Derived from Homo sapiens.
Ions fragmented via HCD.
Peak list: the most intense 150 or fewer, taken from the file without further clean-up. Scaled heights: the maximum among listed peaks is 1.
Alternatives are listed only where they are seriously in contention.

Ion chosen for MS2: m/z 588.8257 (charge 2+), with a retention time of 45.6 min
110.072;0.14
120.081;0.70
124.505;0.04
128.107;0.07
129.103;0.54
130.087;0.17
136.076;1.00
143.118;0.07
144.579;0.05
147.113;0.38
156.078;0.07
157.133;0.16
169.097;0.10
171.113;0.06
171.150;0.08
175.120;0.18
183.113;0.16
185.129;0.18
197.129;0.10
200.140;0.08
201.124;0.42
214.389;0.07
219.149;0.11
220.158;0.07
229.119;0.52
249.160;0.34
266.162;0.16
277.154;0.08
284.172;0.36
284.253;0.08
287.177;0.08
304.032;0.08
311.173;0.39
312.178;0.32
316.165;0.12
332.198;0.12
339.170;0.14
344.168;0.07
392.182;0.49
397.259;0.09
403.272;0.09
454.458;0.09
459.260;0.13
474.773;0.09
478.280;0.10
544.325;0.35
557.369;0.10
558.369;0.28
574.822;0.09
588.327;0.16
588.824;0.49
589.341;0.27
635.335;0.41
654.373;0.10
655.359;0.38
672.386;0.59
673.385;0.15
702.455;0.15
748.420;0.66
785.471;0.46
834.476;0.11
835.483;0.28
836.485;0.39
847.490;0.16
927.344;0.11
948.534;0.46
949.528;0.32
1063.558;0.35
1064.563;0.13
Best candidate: IDYIQFLHK
Certainty: 0.99
Modified residues: none; Theoretical neutral mass: 1175.6339 Da; Error: +2.5 ppm; Cleavages seen: 8 of 8; Protein match: Max-like protein X (MLX, Q9UH92); Taxon: Homo sapiens; Neutral mass: 1175.637 Da; Order not fixed by the main ion series: none
Fragment assignments: Imm-H = 110.072, Imm-F = 120.081, y1-H2O = 129.103, y1-NH3 = 130.087, Imm-Y = 136.076, y1 = 147.113, a2 = 201.124, b2 = 229.119, YI-CO internal = 249.160, y2-H2O = 266.162, YI internal = 277.154, y2 = 284.172, b3 = 392.182, y3 = 397.259, y7²⁺ = 474.773, y4 = 544.325, precursor²⁺ = 588.824, y5-NH3 = 655.359, y5 = 672.386, y5 isotope = 673.385, y6 = 785.471, y7 = 948.534, y8 = 1063.558, y8 isotope = 1064.563